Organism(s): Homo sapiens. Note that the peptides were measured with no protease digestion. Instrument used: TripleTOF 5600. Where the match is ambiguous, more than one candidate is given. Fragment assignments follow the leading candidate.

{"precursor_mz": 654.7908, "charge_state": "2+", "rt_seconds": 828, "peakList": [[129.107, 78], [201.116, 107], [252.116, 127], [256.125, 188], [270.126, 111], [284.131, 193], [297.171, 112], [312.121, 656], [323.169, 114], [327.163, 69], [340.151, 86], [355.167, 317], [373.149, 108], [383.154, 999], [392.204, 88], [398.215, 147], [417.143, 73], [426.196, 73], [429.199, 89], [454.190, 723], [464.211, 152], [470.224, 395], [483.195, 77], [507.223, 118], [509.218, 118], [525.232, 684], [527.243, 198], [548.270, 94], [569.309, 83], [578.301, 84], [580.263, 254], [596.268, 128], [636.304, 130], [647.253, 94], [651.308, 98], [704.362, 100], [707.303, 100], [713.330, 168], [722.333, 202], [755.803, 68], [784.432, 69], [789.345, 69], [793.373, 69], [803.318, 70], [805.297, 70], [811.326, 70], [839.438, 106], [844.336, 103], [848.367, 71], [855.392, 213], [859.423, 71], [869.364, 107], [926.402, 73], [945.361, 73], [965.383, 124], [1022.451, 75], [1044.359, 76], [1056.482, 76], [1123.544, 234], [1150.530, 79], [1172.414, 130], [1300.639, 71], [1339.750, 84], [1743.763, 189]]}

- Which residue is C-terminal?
  Aspartate (D)

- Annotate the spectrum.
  {"470.224": "y5", "527.243": "y6 +G", "713.330": "y8 +AD", "855.392": "y10 +AA", "926.402": "y11 +A", "312.121": "b3 +[Gln->pyro-Glu]-QEA", "383.154": "b4 +A", "454.190": "b5 +A", "525.232": "b6 +A", "596.268": "b7 +A", "355.167": "y4-H2O", "509.218": "y6-H2O", "507.223": "b6-H2O", "284.131": "a3", "426.196": "a5", "323.169": "GPPA internal"}

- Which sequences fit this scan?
  [Gln->pyro-Glu]-QEAAAAAADGPPAAD
Probability correct: 99%
Next best: nothing close